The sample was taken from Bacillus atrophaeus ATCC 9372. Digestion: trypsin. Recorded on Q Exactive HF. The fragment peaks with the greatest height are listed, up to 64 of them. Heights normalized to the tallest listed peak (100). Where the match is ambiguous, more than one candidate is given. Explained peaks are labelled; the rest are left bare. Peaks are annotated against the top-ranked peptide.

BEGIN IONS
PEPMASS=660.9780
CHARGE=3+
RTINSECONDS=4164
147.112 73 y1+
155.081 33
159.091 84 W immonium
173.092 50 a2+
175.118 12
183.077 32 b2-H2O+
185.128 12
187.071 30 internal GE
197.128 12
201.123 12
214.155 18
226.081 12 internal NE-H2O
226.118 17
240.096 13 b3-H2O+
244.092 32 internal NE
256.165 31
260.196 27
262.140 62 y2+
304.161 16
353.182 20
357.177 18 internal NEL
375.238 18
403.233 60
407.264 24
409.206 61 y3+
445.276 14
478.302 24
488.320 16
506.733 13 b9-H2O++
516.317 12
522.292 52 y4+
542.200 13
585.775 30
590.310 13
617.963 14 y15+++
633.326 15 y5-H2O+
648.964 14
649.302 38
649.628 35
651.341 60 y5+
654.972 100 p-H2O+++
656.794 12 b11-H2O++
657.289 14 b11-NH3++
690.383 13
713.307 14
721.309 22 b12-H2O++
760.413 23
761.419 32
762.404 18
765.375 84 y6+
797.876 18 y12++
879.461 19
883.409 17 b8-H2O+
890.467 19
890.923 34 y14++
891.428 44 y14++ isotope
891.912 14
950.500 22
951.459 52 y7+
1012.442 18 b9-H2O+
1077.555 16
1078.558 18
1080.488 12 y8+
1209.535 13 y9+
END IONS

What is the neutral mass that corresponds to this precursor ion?
Applying (m/z − 1.00728) × 3 yields 1979.912 Da.

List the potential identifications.
1. EAGEKKEEEWNELFDK | 99%